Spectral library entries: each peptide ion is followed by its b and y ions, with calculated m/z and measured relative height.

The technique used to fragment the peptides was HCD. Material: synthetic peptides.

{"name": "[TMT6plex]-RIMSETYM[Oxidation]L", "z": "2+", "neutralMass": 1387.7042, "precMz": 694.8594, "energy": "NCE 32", "msms": {"132.1019": [5, "y1"], "279.1373": [38, "y2"], "359.2176": [3, "b4++"], "386.2713": [7, "b1"], "423.7389": [22, "b5++"], "442.2006": [7, "y3"], "474.2627": [40, "b6++"], "499.3554": [2, "b2"], "543.2483": [1, "y4"], "555.7944": [100, "b7++"], "629.3121": [65, "b8++"], "717.4279": [3, "b4"], "846.4705": [13, "b5"], "947.5182": [19, "b6"], "1110.5815": [24, "b7"], "1257.6169": [2, "b8"]}}

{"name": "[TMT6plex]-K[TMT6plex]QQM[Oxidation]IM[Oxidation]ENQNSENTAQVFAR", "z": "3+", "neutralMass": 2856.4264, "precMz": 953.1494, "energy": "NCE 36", "msms": {"175.1190": [34, "y1"], "246.1561": [19, "y2"], "294.2177": [12, "b1++"], "358.2470": [9, "b2++"], "393.2245": [53, "y3"], "422.2763": [56, "b3++"], "492.2929": [38, "y4"], "495.7940": [50, "b4++"], "552.3360": [41, "b5++"], "587.4281": [16, "b1"], "620.3515": [28, "y5"], "625.8537": [22, "b6++"], "690.3750": [12, "b7++"], "691.3886": [47, "y6"], "792.4363": [31, "y7"], "811.4257": [12, "b9++"], "843.5453": [25, "b3"], "906.4792": [78, "y8"], "1035.5217": [50, "y9"], "1119.5483": [16, "b15++"], "1122.5538": [91, "y10"], "1236.5967": [100, "y11"], "1364.6553": [31, "y12"], "1478.6982": [34, "y13"], "1607.7408": [12, "y14"]}}

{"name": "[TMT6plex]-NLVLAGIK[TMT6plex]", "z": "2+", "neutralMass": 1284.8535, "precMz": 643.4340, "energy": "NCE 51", "msms": {"344.2131": [100, "b1"], "376.2757": [20, "y1"], "457.2972": [53, "b2"], "489.3598": [4, "y2"], "546.3813": [6, "y3"], "556.3656": [28, "b3"], "617.4184": [7, "y4"], "669.4497": [9, "b4"], "730.5024": [2, "y5"], "740.4868": [3, "b5"], "797.5082": [2, "b6"]}}

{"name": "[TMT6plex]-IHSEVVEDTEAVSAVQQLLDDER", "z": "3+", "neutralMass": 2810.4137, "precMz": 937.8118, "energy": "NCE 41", "msms": {"175.1190": [39, "y1"], "240.6602": [6, "b2++"], "284.1762": [10, "b3++"], "304.1616": [100, "y2"], "343.2543": [21, "b1"], "348.6975": [73, "b4++"], "398.2318": [88, "b5++"], "419.1885": [30, "y3"], "447.7660": [21, "b6++"], "480.3132": [27, "b2"], "512.2872": [22, "b7++"], "534.2155": [12, "y4"], "567.3452": [12, "b3"], "569.8007": [29, "b8++"], "620.3246": [11, "b9++"], "647.2995": [12, "y5"], "684.8459": [7, "b10++"], "696.3878": [59, "b4"], "720.3644": [4, "b11++"], "760.3835": [12, "y6"], "795.4562": [54, "b5"], "888.4421": [7, "y7"], "894.5247": [32, "b6"], "1016.5007": [10, "y8"], "1023.5672": [13, "b7"], "1115.5691": [9, "y9"], "1138.5941": [11, "b8"], "1139.6100": [11, "b19++"], "1186.6062": [7, "y10"], "1239.6418": [2, "b9"], "1273.6383": [12, "y11"], "1368.6844": [2, "b10"], "1372.7067": [3, "y12"], "1439.7216": [1, "b11"], "1443.7438": [2, "y13"]}}

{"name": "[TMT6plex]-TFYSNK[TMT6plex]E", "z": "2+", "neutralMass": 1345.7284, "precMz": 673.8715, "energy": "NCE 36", "msms": {"331.2179": [78, "b1"], "478.2863": [56, "b2"], "505.3183": [28, "y2"], "600.3448": [33, "b6++"], "619.3613": [33, "y3"], "641.3496": [83, "b3"], "706.3933": [83, "y4"], "728.3817": [39, "b4"], "842.4246": [28, "b5"], "869.4566": [78, "y5"], "1016.5250": [100, "y6"]}}

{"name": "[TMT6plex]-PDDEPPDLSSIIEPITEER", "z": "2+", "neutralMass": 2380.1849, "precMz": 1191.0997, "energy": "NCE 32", "msms": {"175.1190": [14, "y1"], "304.1616": [14, "y2"], "433.2041": [3, "y3"], "442.2499": [34, "b2"], "534.2518": [6, "y4"], "557.2769": [100, "b3"], "686.3195": [76, "b4"], "744.3887": [38, "y6"], "783.3722": [6, "b5"], "848.4436": [11, "y15++"], "873.4312": [6, "y7"], "986.5153": [4, "y8"], "995.4519": [30, "b7"], "1099.5994": [2, "y9"], "1108.5360": [4, "b8"], "1186.6313": [3, "y10"], "1195.5680": [3, "b9"], "1273.6635": [6, "y11"], "1282.6001": [3, "b10"], "1386.7474": [21, "y12"], "1395.6841": [2, "b11"], "1508.7682": [3, "b12"], "1598.8271": [2, "y14"], "1637.8108": [5, "b13"], "1695.8800": [14, "y15"], "1824.9226": [4, "y16"]}}

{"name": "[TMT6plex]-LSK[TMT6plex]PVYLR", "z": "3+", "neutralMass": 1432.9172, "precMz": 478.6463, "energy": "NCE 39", "msms": {"175.1190": [100, "y1"], "288.2030": [6, "y2"], "343.2543": [15, "b1"], "394.2757": [62, "b3++"], "430.2863": [7, "b2"], "442.8021": [6, "b4++"], "451.2664": [6, "y3"], "492.3363": [83, "b5++"], "502.8264": [5, "y6++"], "546.3423": [22, "y7++"], "550.3348": [2, "y4"], "573.8680": [47, "b6++"], "630.4100": [19, "b7++"], "647.3875": [18, "y5"], "1091.6775": [1, "y7"]}}

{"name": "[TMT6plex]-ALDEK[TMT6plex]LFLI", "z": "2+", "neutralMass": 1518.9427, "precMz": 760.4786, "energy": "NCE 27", "msms": {"245.1860": [1, "y2"], "301.2073": [9, "b1"], "414.2914": [7, "b2"], "508.3130": [10, "b5++"], "529.3184": [34, "b3"], "564.8551": [24, "b6++"], "638.3893": [65, "b7++"], "658.3609": [5, "b4"], "694.9313": [100, "b8++"], "862.5963": [4, "y5"], "991.6389": [17, "y6"], "1106.6659": [3, "y7"], "1219.7500": [4, "y8"]}}

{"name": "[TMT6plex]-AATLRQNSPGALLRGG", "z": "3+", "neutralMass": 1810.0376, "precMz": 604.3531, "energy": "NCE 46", "msms": {"133.0608": [12, "y2"], "289.1619": [20, "y3"], "301.2073": [51, "b1"], "370.7243": [8, "y8++"], "371.7423": [18, "b5++"], "372.2444": [60, "b2"], "402.2459": [16, "y4"], "435.7716": [4, "b6++"], "473.2921": [100, "b3"], "492.7930": [8, "b7++"], "515.3300": [15, "y5"], "535.2911": [2, "y11++"], "536.3090": [20, "b8++"], "584.8354": [3, "b9++"], "586.3671": [50, "y6"], "613.3416": [80, "y12++"], "643.3886": [45, "y7"], "648.8647": [66, "b11++"], "669.8837": [3, "y13++"], "705.4067": [21, "b12++"], "720.4075": [3, "y14++"], "740.4413": [81, "y8"], "742.4773": [12, "b5"], "755.9261": [5, "y15++"], "761.9488": [6, "b13++"], "827.4734": [48, "y9"], "941.5163": [20, "y10"], "1069.5748": [20, "y11"], "1071.6108": [6, "b8"], "1225.6760": [7, "y12"], "1296.7222": [3, "b11"], "1338.7600": [3, "y13"]}}

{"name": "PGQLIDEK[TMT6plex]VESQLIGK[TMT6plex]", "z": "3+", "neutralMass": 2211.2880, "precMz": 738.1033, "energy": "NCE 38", "msms": {"155.0815": [10, "b2"], "283.1401": [100, "b3"], "376.2757": [16, "y1"], "396.2242": [29, "b4"], "433.2972": [66, "y2"], "509.3082": [4, "b5"], "546.3813": [39, "y3"], "555.8215": [4, "b8++"], "605.3557": [2, "b9++"], "624.3351": [2, "b6"], "659.4653": [15, "y4"], "669.8770": [2, "b10++"], "713.3930": [1, "b11++"], "730.4661": [6, "y9++"], "787.5239": [5, "y5"], "794.9874": [11, "y10++"], "852.5009": [13, "y11++"], "874.5559": [10, "y6"], "909.0428": [10, "y12++"], "965.5849": [5, "y13++"], "1003.5985": [6, "y7"], "1029.6141": [1, "y14++"], "1058.1249": [3, "y15++"], "1102.6670": [3, "y8"]}}

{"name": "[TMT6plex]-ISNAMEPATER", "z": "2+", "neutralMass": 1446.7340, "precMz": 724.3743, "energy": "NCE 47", "msms": {"175.1190": [100, "y1"], "304.1616": [12, "y2"], "343.2543": [39, "b1"], "405.2092": [6, "y3"], "417.1947": [2, "y7++"], "430.2863": [22, "b2"], "476.2463": [2, "y4"], "544.3292": [56, "b3"], "573.2991": [56, "y5"], "615.3663": [60, "b4"], "702.3417": [2, "y6"], "746.4068": [18, "b5"], "833.3822": [2, "y7"], "875.4494": [11, "b6"], "904.4193": [2, "y8"], "1018.4622": [1, "y9"], "1105.4943": [3, "y10"]}}